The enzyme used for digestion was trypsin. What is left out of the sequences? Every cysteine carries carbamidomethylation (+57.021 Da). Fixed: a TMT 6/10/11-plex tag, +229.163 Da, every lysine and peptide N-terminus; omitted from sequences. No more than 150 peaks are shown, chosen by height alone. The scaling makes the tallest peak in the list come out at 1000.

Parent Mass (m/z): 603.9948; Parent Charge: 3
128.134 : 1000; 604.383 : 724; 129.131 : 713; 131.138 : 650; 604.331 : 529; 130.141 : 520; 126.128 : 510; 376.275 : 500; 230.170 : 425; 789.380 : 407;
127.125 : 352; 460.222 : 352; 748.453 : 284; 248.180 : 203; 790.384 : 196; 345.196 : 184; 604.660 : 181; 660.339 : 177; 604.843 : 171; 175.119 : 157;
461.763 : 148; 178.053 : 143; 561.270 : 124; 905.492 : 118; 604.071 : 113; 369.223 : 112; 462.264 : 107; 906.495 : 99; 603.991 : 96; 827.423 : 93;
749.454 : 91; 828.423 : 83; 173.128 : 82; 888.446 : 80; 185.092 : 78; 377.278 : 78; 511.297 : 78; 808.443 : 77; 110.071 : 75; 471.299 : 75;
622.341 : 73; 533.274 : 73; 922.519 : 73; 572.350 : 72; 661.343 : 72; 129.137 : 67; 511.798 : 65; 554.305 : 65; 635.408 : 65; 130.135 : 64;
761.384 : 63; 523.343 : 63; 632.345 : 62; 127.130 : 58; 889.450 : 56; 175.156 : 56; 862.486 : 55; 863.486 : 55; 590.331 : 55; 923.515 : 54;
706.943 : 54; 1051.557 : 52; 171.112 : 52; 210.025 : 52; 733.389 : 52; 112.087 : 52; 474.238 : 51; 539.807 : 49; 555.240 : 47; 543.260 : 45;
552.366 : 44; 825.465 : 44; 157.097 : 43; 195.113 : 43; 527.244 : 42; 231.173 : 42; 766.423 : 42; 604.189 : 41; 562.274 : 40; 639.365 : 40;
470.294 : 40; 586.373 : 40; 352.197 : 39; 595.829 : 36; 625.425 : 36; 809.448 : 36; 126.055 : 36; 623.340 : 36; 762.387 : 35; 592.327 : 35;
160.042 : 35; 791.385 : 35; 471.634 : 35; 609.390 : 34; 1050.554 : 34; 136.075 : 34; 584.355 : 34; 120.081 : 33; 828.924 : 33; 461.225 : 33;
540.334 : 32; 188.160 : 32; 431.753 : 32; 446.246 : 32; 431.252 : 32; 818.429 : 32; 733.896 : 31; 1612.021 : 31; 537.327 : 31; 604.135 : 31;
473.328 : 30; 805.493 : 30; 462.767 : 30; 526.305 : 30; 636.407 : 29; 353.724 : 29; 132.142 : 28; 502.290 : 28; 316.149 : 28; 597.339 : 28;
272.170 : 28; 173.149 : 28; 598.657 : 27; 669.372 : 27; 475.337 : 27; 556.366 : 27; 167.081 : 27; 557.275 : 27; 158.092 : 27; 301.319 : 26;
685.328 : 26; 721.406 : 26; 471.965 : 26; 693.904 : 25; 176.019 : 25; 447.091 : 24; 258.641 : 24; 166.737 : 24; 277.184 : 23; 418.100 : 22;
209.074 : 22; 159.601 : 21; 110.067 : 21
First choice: DESVEVPSVGGRPPR (99%)
Molecular formula: C74[13C]4H129N22[15N]O26 | Monoisotopic mass: 1808.9584 Da | Error: +2.3 ppm | Matched intensity: 56% | Measured neutral mass: 1808.963 Da | Residues the ladder does not order: S8-V9, G10-R12
Ion assignments:
112.09  Imm-R-NH3
126.13  tag reporter
127.13  tag reporter
127.13  tag reporter
128.13  tag reporter
129.13  tag reporter
129.14  tag reporter
130.14  tag reporter
130.14  tag reporter
131.14  tag reporter
132.14  tag reporter M+1
158.09  y1-NH3
175.12  y1
230.17  cleaved tag
231.17  cleaved tag M+1
272.17  y2
316.15  internal ESV
345.20  b1
352.20  y3-NH3
369.22  y3
446.25  a2
461.76  y9++
462.26  y9++ M+1
462.77  y9++ M+2
474.24  b2
502.29  y10-H2O++
511.30  y10++
511.80  y10++ M+1
533.27  a3
543.26  b3-H2O
554.31  internal PSVGGR
561.27  b3
562.27  b3 M+1
603.99  precursor+++
622.34  y6-NH3
623.34  y6-NH3 M+1
632.35  a4
639.37  y6
660.34  b4
661.34  b4 M+1
721.41  y7-NH3
733.39  y14++
733.90  y14++ M+1
761.38  b13-NH3++
789.38  b5
790.38  b5 M+1
791.39  b5 M+2
808.44  y8-NH3
809.45  y8-NH3 M+1
818.43  b14++
825.47  y8
888.45  b6
889.45  b6 M+1
905.49  y9-NH3
906.50  y9-NH3 M+1
922.52  y9
923.52  y9 M+1